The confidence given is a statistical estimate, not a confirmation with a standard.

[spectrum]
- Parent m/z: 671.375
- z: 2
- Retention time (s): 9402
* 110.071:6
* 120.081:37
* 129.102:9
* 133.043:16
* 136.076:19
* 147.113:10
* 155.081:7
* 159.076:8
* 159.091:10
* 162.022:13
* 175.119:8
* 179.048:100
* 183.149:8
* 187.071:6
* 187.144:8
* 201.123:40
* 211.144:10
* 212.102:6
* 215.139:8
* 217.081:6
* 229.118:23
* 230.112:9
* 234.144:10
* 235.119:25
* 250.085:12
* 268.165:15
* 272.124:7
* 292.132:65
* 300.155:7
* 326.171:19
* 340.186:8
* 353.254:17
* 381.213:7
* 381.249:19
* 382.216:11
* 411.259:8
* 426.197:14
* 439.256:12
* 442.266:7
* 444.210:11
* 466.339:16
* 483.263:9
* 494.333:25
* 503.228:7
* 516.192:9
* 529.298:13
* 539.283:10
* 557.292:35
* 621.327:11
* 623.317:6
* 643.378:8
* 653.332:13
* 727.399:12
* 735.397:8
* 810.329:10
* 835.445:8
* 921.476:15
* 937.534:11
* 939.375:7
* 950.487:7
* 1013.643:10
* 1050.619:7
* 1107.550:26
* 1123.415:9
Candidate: DIASGLIGPLIIC[Carbamidomethyl]
P(correct): 0.99
Chemical formula: C60H104N14O18S
Intensity explained: 43%
Bonds covered: 8 of 12
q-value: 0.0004
Measured neutral mass: 1340.735 Da
Specificity: one end was not made by the enzyme
Interpreted peaks:
133.04	imm(C(cam))
179.05	y(1)
201.12	a(2)
229.12	b(2)
268.17	int(IGP)
292.13	y(2)
300.16	b(3)
381.25	int(LIGP)
426.20	b(5)-H2O
444.21	b(5)
529.30	a(6)
539.28	b(6)-H2O
557.29	b(6)
727.40	b(8)
937.53	b(10)
1050.62	b(11)

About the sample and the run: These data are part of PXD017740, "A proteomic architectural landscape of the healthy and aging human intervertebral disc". Sample species: Homo sapiens. Recorded for this sample: material: intervertebral disc; extract: 4M guanidine hydrochloride extract, tryptic peptides; fraction: high pH reversed-phase fraction 2. The digestion used trypsin. Tandem mass spectra were obtained on Orbitrap Fusion Lumos by means of HCD fragmentation.